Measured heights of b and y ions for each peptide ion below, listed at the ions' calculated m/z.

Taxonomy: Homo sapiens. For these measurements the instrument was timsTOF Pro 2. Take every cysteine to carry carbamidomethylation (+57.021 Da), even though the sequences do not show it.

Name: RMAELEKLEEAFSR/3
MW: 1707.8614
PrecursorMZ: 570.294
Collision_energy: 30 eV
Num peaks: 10
409.219 100 y3+
480.257 38 y4+
486.271 17 b8++
488.229 17 b4+
601.313 42 b5+
609.299 17 y5+
730.355 83 b6+
738.342 42 y6+
851.426 47 y7+
858.450 87 b7+

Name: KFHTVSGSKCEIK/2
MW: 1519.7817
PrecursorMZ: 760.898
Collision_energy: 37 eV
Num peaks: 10
413.230 89 b3+
514.277 37 b4+
613.346 35 b5+
677.365 89 y5+
700.378 21 b6+
821.419 19 y7+
908.451 100 y8+
972.526 39 b9+
1007.519 42 y9+
1108.567 37 y10+

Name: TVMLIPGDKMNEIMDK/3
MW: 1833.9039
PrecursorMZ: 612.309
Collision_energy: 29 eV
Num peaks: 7
262.140 47 y2+
393.180 31 y3+
445.248 72 b4+
639.297 100 y11++
749.350 71 y6+
817.901 31 y14++
1008.485 31 y8+

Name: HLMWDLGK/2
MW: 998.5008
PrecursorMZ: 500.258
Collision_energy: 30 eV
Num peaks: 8
251.150 43 b2+
317.218 47 y3+
432.245 100 y4+
618.325 55 y5+
683.297 45 b5+
749.365 29 y6+
796.381 45 b6+
862.449 53 y7+

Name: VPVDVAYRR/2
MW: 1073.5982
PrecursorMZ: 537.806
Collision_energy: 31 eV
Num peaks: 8
411.224 25 b4+
494.283 19 y3+
510.292 42 b5+
565.320 87 y4+
664.389 19 y5+
779.416 47 y6+
878.484 100 y7+
900.494 19 b8+

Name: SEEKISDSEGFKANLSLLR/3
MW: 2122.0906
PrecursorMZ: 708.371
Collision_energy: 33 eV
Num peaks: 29
346.124 56 b3+
401.287 27 y3+
457.793 98 y8++
474.219 74 b4+
488.319 47 y4+
531.327 36 y9++
559.838 88 y10++
587.304 16 b5+
601.403 65 y5+
624.359 26 y11++
667.875 73 y12++
669.315 47 b12++
715.446 47 y6+
725.388 77 y13++
768.904 15 y14++
786.483 17 y7+
789.362 35 b7+
825.446 84 y15++
876.395 12 b8+
889.494 100 y16++
914.578 62 y8+
954.015 16 y17++
1005.437 27 b9+
1018.537 31 y18++
1061.647 28 y9+
1062.459 67 b10+
1209.527 40 b11+
1247.711 25 y11+
1536.802 30 y14+

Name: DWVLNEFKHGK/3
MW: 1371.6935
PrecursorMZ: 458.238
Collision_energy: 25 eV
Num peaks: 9
302.114 100 b2+
341.193 62 y3+
430.225 45 y7++
486.767 65 y8++
536.301 47 y9++
616.357 71 y5+
745.399 56 y6+
859.442 14 y7+
972.526 51 y8+

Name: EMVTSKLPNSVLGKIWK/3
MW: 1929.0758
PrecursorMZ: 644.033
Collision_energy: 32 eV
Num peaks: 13
261.090 47 b2+
372.742 96 y6++
446.276 60 y3+
522.814 16 y9++
571.340 60 y10++
627.882 86 y11++
631.393 73 y5+
744.477 33 y6+
785.969 74 y14++
835.504 100 y15++
843.545 14 y7+
930.577 14 y8+
1141.673 79 y10+

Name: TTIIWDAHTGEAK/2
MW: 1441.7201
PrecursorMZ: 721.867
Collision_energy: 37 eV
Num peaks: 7
218.150 42 y2+
347.193 100 y3+
429.271 57 b4+
642.321 24 y6+
828.385 11 y8+
1014.464 42 y9+
1127.548 11 y10+

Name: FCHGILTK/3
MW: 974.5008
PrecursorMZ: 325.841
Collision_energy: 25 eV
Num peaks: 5
248.160 41 y2+
361.245 46 y3+
445.165 46 b3+
474.329 100 y4+
502.187 96 b4+

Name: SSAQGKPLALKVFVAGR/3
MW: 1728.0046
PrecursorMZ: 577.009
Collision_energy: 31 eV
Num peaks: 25
246.108 8 b3+
303.178 9 y3+
385.214 6 b8++
388.742 7 y7++
402.246 32 y4+
480.803 11 y9++
537.345 16 y10++
549.314 41 y5+
559.283 10 b6+
585.872 33 y11++
590.856 14 b12++
648.383 100 y6+
649.919 7 y12++
656.336 3 b7+
678.430 17 y13++
742.459 29 y14++
769.420 6 b8+
776.478 3 y7+
777.978 12 y15++
840.457 7 b9+
889.562 3 y8+
953.541 3 b10+
960.599 6 y9+
1081.636 8 b11+
1170.736 18 y11+

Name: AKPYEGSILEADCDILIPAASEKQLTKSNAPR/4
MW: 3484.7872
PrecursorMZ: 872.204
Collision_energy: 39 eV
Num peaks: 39
423.721 21 b8++
457.252 17 y4+
460.255 10 b4+
544.284 48 y5+
544.785 50 b10++
571.836 35 y10++
589.298 17 b5+
636.357 9 y11++
637.817 23 b12++
672.379 17 y6+
679.873 23 y12++
715.392 31 y13++
717.832 19 b13++
733.352 18 b7+
750.910 43 y14++
773.426 18 y7+
775.346 52 b14++
799.436 100 y15++
831.888 20 b15++
846.436 17 b8+
855.979 99 y16++
886.510 21 y8+
888.430 10 b16++
912.521 40 y17++
944.972 23 b17++
959.520 10 b9+
969.063 10 y18++
1014.569 8 y9+
1026.576 10 y19++
1088.562 21 b10+
1106.591 17 y20++
1108.051 54 b21++
1142.664 17 y10+
1159.599 35 b11+
1164.105 8 y21++
1199.623 28 y22++
1274.626 40 b12+
1549.684 8 b14+
1597.866 30 y15+

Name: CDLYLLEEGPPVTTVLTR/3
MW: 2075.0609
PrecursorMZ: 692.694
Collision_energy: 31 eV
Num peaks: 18
389.251 33 y3+
443.771 51 y8++
488.319 18 y4+
492.298 28 y9++
520.809 44 y10++
585.330 42 y11++
589.367 42 y5+
665.296 40 b5+
690.414 100 y6+
778.380 15 b6+
789.483 31 y7+
886.536 80 y8+
907.423 16 b7+
983.588 9 y9+
1040.610 27 y10+
1093.487 16 b9+
1169.652 8 y11+
1190.540 8 b10+

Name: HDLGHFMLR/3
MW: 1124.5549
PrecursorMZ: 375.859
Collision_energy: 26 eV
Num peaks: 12
253.093 53 b2+
288.203 19 y2+
352.189 40 y5++
366.177 36 b3+
419.243 100 y3+
423.199 32 b4+
437.242 14 y7++
494.755 21 y8++
560.258 54 b5+
566.312 53 y4+
703.371 10 y5+
760.392 22 y6+